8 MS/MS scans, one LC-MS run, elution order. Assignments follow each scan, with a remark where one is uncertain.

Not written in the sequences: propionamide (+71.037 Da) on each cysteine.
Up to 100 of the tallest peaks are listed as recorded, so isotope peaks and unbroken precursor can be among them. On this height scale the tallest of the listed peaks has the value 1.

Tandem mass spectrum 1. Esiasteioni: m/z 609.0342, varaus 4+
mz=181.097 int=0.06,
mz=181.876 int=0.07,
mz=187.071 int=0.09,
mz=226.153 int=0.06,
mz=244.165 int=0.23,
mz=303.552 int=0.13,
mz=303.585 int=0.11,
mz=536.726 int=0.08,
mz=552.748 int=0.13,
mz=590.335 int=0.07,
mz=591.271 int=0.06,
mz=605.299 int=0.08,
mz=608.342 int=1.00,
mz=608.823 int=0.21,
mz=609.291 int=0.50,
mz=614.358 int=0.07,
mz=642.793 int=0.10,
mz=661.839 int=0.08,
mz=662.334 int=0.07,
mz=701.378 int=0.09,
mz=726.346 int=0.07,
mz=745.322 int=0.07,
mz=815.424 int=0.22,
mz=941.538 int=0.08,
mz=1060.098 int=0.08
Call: TRKDDNESSAPTEGEGGSELQPK as its M+1 isotope
Est. probability: 0.55
Peak identities:
ion	m/z
y_2	244.165
y_8	815.424
b_10++	552.748
b_12-H2O++	642.793
internal EG	187.071
y_6	701.378
y_2-H2O	226.153

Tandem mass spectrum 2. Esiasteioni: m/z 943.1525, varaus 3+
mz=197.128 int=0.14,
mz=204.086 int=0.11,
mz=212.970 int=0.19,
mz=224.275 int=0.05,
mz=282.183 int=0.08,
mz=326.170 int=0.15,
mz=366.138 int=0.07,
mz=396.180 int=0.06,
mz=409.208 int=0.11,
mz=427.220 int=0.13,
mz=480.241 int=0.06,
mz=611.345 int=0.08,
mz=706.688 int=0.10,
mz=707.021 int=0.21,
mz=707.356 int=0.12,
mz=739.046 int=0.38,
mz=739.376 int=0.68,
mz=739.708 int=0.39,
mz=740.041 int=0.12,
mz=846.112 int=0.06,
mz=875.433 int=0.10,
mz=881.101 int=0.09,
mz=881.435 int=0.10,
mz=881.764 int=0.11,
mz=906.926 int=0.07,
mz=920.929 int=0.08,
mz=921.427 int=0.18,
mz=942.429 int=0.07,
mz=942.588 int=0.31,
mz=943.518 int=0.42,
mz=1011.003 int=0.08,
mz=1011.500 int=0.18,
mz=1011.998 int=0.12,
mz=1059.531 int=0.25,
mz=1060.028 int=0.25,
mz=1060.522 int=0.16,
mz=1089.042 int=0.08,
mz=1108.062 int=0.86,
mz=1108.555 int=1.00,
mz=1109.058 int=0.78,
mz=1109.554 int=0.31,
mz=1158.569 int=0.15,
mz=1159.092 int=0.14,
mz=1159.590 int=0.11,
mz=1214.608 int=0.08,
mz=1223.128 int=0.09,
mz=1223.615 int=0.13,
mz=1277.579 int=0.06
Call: ALPVETPPPGPEGAPSAPRPVPGACFSR as its M+2 isotope
Est. probability: 0.60
Peak identities:
ion	m/z
y_22++ isotope	1108.555
y_22++	1108.062
y_22++ 2nd isotope	1109.058
y_22++ 3rd isotope	1109.554
y_21++	1059.531
y_21++ isotope	1060.028
y_20++ isotope	1011.500
y_21++ 2nd isotope	1060.522
internal PVE	326.170
y_23++	1158.569
internal PVET	427.220
y_20++ 2nd isotope	1011.998
y_24++	1223.128
y_20++	1011.003
b_6	611.345
b_3	282.183
y_24-NH3++	1214.608
y_7-NH3++	396.180

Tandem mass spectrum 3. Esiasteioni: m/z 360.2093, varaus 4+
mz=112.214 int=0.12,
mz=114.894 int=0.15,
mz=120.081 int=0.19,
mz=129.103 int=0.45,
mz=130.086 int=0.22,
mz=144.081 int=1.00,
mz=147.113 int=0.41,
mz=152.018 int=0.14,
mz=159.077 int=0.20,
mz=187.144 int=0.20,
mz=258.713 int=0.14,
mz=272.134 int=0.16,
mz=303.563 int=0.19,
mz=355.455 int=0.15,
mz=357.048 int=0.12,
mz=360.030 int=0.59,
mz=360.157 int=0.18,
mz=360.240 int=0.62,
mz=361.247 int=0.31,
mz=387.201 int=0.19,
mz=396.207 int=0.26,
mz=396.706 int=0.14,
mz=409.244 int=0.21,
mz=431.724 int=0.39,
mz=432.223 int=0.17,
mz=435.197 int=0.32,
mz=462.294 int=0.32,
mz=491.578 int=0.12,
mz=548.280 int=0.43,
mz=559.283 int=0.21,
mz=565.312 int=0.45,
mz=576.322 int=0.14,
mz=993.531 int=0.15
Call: RDYLKDALTTLK as its M+1 isotope
Est. probability: 0.99
Peak identities:
ion	m/z
y_1-H2O	129.103
b_4	548.280
y_1	147.113
b_7++	431.724
y_4	462.294
b_3	435.197
b_6++	396.207
y_1-NH3	130.086
b_6-H2O++	387.201
b_7++ isotope	432.223
b_2	272.134
prec-H2O++++	355.455
b_6++ isotope	396.706

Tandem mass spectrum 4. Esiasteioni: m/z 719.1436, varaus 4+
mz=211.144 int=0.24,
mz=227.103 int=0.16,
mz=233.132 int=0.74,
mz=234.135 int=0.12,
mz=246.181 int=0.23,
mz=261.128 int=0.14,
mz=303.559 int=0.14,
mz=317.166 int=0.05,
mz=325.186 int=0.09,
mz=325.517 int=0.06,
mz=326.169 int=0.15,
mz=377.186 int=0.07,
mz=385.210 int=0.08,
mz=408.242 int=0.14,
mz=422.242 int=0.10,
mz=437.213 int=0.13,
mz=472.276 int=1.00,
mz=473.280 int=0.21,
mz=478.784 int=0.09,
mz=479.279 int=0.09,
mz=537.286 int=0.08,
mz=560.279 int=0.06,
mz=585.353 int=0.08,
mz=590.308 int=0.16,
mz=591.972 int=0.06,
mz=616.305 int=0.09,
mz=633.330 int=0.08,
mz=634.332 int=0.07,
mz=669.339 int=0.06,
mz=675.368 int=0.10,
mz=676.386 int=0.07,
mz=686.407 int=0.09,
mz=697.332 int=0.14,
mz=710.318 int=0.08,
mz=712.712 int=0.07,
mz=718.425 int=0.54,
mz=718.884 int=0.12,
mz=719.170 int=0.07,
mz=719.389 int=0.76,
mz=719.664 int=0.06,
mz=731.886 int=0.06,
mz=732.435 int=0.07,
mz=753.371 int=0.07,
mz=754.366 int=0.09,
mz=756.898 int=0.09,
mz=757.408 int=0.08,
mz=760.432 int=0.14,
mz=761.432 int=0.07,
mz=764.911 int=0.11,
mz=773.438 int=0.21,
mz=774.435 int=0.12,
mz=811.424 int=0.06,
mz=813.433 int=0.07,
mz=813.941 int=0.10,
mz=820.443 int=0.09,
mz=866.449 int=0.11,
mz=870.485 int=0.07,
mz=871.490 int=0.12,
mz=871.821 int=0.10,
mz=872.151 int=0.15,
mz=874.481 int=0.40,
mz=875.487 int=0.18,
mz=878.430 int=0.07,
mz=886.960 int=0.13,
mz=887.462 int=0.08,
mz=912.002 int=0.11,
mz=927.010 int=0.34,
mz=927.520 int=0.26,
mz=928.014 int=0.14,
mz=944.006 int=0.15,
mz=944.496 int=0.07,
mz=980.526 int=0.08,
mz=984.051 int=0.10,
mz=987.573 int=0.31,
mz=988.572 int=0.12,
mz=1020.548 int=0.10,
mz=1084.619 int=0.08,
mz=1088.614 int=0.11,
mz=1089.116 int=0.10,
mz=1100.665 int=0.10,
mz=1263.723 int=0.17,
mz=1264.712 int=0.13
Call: M[+15.9949]IGLEHPLIPVQHQYIITSTIPEVK as its M+1 isotope
Est. probability: 0.90
Peak identities:
ion	m/z
y_4	472.276
a_2	233.132
y_8	874.481
y_16++	927.010
y_9	987.573
y_16++ isotope	927.520
internal PL	211.144
y_2	246.181
y_7	773.438
y_4 isotope	473.280
y_8 isotope	875.487
y_11	1263.723
internal PE	227.103
y_23+++ 2nd isotope	872.151
internal PEV	326.169
b_6	697.332
y_16++ 2nd isotope	928.014
b_2	261.128
internal GLEH	437.213
b_15++	886.960
y_9 isotope	988.572
a_2 isotope	234.135
y_23+++	871.490
y_7 isotope	774.435
y_19++	1088.614
y_13++	764.911
y_10	1100.665
y_23+++ isotope	871.821
y_19++ isotope	1089.116
b_9	1020.548
internal PVQ	325.186
y_14-NH3++	820.443
y_6	686.407
b_15++ isotope	887.462
b_14+++	537.286
b_6-CH4SO	633.330
y_5	585.353
b_15-NH3++	878.430
b_6-CH4SO isotope	634.332
internal PVQHQY	753.371
a_6	669.339
b_5	560.279

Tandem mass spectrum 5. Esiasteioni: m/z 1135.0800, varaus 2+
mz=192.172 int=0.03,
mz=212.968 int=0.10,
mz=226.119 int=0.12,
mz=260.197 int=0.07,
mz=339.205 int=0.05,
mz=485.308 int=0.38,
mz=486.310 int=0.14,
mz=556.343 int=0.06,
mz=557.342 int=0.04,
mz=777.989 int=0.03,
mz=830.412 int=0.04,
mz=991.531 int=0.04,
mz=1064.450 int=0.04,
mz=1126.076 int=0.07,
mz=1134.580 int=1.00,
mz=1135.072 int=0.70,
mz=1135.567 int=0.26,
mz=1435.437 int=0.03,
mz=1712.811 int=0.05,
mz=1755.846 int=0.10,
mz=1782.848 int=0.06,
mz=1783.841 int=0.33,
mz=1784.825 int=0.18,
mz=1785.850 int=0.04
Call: GNDQIRFELTCYSLAPQIK as its M+2 isotope
Est. probability: 0.50
Peak identities:
ion	m/z
y_4	485.308
b_15 isotope	1783.841
y_4 isotope	486.310
y_2	260.197
y_5	556.343
b_15	1782.848
internal PQI	339.205
y_5 isotope	557.342

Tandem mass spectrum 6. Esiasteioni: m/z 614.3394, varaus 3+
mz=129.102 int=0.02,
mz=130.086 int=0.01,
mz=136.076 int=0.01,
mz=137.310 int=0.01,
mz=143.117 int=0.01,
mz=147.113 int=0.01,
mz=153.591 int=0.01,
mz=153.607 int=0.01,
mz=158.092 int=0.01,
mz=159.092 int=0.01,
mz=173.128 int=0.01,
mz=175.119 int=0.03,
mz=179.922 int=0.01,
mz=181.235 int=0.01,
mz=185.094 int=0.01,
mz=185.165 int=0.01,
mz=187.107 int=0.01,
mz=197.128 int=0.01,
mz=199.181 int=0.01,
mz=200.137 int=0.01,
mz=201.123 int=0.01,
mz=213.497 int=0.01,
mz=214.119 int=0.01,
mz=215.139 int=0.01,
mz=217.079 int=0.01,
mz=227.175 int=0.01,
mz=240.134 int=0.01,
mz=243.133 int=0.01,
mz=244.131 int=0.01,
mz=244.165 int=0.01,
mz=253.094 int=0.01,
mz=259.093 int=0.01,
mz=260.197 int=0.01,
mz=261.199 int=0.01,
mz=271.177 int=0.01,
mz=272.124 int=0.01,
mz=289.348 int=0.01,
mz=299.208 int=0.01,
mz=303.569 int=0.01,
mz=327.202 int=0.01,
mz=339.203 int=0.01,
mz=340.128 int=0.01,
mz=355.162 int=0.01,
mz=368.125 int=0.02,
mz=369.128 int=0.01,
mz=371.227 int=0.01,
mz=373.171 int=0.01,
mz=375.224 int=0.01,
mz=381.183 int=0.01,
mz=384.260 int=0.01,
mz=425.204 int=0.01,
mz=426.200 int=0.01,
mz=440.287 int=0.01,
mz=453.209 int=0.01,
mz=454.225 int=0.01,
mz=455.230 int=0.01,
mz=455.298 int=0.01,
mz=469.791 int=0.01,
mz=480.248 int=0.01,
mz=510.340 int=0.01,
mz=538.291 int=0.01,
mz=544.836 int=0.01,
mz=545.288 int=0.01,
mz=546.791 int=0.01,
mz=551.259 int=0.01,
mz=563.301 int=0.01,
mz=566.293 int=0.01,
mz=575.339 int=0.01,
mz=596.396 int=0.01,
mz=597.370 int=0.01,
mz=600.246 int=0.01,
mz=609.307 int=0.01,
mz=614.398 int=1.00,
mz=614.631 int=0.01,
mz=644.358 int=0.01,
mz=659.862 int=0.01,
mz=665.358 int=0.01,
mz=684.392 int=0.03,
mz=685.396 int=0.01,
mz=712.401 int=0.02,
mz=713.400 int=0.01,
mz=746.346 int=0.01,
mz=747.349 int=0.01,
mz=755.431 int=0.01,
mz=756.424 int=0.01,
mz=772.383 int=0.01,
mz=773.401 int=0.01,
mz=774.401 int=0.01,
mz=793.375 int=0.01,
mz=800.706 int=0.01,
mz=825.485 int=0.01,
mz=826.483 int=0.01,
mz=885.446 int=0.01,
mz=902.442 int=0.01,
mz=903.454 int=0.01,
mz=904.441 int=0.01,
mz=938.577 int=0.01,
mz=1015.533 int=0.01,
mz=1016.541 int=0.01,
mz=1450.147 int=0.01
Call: KLESSVEELISDHLLK as its M+1 isotope
Est. probability: 0.98
Peak identities:
ion	m/z
y_1-H2O	129.102
y_6	712.401
b_8	902.442
y_7	825.485
y_1	147.113
y_6 isotope	713.400
y_2	260.197
b_7	773.401
b_6	644.358
y_7 isotope	826.483
b_9	1015.533
y_1-NH3	130.086
b_9 isotope	1016.541
b_7 isotope	774.401
b_3	371.227
y_8	938.577
y_4	510.340
y_2 isotope	261.199
b_5	545.288
y_8++	469.791

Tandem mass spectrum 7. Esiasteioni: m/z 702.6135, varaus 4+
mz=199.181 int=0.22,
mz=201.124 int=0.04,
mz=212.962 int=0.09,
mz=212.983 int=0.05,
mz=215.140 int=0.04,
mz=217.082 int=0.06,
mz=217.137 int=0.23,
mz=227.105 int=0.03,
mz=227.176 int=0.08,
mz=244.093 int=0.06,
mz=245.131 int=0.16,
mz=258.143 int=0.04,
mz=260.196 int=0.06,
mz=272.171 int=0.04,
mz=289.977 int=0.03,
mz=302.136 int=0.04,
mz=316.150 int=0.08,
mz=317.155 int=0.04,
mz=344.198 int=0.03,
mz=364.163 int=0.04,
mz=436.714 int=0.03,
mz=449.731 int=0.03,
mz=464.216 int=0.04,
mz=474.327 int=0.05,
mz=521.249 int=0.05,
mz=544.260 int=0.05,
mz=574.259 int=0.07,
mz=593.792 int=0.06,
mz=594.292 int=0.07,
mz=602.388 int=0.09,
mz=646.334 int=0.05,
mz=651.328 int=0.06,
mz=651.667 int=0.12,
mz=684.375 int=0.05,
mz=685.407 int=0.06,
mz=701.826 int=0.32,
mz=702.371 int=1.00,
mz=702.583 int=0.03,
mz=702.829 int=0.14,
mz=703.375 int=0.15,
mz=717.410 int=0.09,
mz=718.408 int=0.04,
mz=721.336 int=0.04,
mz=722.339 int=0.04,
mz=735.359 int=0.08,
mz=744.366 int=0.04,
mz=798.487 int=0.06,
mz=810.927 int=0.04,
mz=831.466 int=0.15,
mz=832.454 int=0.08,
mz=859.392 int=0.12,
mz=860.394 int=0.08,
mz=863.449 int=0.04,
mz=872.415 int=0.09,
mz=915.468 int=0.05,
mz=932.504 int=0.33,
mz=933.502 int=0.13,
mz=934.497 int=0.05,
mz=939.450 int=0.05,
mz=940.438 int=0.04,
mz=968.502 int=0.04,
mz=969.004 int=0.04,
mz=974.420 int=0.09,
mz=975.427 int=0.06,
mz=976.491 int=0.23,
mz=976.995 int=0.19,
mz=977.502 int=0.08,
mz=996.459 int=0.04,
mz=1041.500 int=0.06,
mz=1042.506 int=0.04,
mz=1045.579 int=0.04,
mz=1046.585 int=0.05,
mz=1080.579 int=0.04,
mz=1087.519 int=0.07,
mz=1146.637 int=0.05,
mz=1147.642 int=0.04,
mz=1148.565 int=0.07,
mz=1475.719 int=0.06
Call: ILGEGMAAIPEHIDVIYLHGFGW[+15.9949]PR
Est. probability: 0.35
Peak identities:
ion	m/z
y_16++	976.491
a_2	199.181
y_16++ isotope	976.995
y_16+++ isotope	651.667
y_7	872.415
y_6	735.359
y_16++ 2nd isotope	977.502
b_2	227.176
y_9	1148.565
y_16+++	651.328
internal GEG	244.093
y_12	1475.719
internal PEH	364.163
b_18++	968.502
b_18++ isotope	969.004
y_14++	863.449
y_2	272.171
y_7++	436.714

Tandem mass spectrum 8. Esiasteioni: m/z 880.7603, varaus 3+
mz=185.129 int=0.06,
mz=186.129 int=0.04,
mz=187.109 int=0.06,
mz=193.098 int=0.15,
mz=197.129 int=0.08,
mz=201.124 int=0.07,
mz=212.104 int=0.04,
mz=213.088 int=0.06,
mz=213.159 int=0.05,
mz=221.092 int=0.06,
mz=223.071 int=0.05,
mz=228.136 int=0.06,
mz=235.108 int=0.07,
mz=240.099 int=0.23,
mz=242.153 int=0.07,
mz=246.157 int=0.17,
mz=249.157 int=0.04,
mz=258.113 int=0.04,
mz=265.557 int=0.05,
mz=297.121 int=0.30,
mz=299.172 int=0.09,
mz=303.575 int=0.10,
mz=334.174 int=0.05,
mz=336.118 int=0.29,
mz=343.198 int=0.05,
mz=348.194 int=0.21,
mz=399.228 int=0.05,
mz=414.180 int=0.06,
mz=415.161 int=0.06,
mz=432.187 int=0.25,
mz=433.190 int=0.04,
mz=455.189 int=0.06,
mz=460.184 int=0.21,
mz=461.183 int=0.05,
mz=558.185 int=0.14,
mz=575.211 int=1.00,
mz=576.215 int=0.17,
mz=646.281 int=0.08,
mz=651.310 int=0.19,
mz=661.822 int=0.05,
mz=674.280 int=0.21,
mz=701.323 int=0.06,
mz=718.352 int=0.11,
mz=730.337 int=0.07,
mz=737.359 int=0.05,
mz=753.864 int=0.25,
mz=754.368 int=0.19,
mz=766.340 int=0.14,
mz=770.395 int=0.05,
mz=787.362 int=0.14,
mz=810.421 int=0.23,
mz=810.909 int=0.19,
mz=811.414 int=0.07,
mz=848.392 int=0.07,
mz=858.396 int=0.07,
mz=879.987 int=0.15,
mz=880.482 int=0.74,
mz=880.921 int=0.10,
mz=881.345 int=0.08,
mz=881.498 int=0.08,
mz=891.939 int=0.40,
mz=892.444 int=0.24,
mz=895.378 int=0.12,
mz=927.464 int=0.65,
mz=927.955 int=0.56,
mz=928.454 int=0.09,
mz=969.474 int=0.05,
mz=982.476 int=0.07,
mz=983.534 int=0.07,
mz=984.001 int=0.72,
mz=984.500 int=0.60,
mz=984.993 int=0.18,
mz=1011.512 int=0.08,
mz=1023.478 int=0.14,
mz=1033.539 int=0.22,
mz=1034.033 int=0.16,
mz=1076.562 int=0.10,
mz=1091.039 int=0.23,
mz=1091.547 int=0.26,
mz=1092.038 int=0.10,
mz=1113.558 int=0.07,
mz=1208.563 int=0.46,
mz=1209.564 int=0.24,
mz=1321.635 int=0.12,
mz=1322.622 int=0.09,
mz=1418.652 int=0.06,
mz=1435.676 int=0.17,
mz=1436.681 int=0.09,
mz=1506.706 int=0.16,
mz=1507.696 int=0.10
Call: E[-18.0106]QGYDVIAYLANIGQKEDFEEAR
Est. probability: 0.50
Other contenders: EQGYD[-18.0106]VIAYLANIGQKEDFEEAR (0.40)
Same sequence; the site is what is uncertain.
Peak identities, assuming the first:
ion	m/z
b_5	575.211
y_17++	984.001
y_16++	927.464
y_17++ isotope	984.500
y_10	1208.563
y_15++	891.939
b_3	297.121
internal GYD	336.118
y_19++ isotope	1091.547
y_13++	753.864
a_4	432.187
y_15++ isotope	892.444
y_10 isotope	1209.564
b_2	240.099
y_19++	1091.039
y_18++	1033.539
b_4	460.184
b_6	674.280
internal IAY	348.194
y_13++ isotope	754.368
y_5	651.310
y_2	246.157
y_12	1435.676
b_5 isotope	576.215
y_18++ isotope	1034.033
y_13	1506.706
internal GY-CO	193.098
y_8	1023.478
b_5-NH3	558.185
b_7	787.362
y_6	766.340
y_7	895.378
y_11	1321.635
y_12++	718.352
y_12 isotope	1436.681
internal LAN	299.172
a_6	646.281
internal AY	235.108
b_8	858.396
internal IA	185.129
internal NI	228.136
internal GY	221.092
y_12-NH3	1418.652
internal DVIA	399.228
b_4 isotope	461.183
internal VI	213.159
b_2-NH3	223.071
a_4 isotope	433.190
a_2	212.104

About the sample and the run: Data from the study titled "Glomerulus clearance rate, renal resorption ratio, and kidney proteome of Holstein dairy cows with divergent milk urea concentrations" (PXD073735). The sample originates from Bos taurus. Sample conditions: strain: German Holstein; material: kidney cortex and medulla; medium: total mixed ration, 15% crude protein. Digestion: trypsin. Mass spectrometer used: Q Exactive HF.